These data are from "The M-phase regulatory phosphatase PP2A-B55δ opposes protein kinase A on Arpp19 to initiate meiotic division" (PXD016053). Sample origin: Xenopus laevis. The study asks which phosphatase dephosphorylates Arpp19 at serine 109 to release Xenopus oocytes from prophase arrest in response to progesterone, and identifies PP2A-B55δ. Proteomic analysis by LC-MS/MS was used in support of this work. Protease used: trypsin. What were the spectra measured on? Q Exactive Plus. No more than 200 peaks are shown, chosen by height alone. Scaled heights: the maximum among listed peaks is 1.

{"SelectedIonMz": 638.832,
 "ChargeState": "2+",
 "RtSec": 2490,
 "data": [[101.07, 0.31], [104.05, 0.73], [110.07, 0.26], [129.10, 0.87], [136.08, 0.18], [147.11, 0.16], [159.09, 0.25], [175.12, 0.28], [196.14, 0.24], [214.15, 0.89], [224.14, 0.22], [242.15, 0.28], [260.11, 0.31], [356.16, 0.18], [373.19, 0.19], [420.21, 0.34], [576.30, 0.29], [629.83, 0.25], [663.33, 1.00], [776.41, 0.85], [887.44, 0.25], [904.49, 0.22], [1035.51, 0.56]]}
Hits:
1) QLMQISGVSGEK (confidence 99%)
Modifications: none
Molecular formula: C53H93N15O19S
Backbone bonds with an ion: 7 of 11
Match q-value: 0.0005
Order not fixed by the main ion series: Q1-L2, G7-V8, S9-E11
Ion assignments: 101.07 a1 | 104.05 immonium M | 129.10 y1-H2O | 147.11 y1 | 214.15 a2 | 224.14 b2-H2O | 242.15 b2 | 260.11 MQ internal | 356.16 b3-NH3 | 373.19 b3 | 420.21 y4 | 576.30 y6 | 629.83 p-H2O²⁺ | 663.33 y7 | 776.41 y8 | 887.44 y9-NH3 | 904.49 y9 | 1035.51 y10